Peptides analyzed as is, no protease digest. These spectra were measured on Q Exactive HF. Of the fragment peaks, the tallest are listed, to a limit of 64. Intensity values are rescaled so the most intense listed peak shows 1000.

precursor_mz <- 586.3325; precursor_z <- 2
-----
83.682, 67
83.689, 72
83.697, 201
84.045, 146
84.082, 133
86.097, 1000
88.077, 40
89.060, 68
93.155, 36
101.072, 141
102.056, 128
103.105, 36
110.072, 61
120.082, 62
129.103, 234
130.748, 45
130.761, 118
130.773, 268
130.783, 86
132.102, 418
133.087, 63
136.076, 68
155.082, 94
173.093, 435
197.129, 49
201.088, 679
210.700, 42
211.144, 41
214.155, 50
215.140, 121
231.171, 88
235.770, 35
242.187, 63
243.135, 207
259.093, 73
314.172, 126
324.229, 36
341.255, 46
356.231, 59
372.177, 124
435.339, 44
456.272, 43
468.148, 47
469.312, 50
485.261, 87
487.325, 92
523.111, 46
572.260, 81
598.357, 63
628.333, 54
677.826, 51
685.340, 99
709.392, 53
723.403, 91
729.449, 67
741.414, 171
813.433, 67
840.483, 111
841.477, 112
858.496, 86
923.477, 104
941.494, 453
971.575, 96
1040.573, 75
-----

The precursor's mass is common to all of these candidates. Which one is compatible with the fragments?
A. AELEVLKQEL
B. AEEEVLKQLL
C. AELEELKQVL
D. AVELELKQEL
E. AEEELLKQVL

Choice C (AELEELKQVL). b and y ions matched in the spectrum: 8 for A, 4 for B, 13 for C, 3 for D and 10 for E.

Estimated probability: 99%
Annotated peaks:
- 132.102: y1
- 231.171: y2
- 487.325: y4
- 729.449: y6
- 858.496: y7
- 971.575: y8
- 201.088: b2
- 314.172: b3
- 572.260: b5
- 685.340: b6
- 813.433: b7
- 941.494: b8
- 1040.573: b9
- 469.312: y4-H2O
- 840.483: y7-H2O
- 841.477: y7-NH3
- 923.477: b8-H2O
- 173.093: a2
- 215.140: int. EL-CO
- 242.187: int. LK
- 243.135: int. EL
- 259.093: int. EE
- 356.231: int. KQV
- 372.177: int. ELE
- 485.261: int. LEEL
- 84.045: Imm-E-H2O
- 84.082: Imm-K-NH3
- 86.097: Imm-L/I
- 101.072: Imm-Q
- 102.056: Imm-E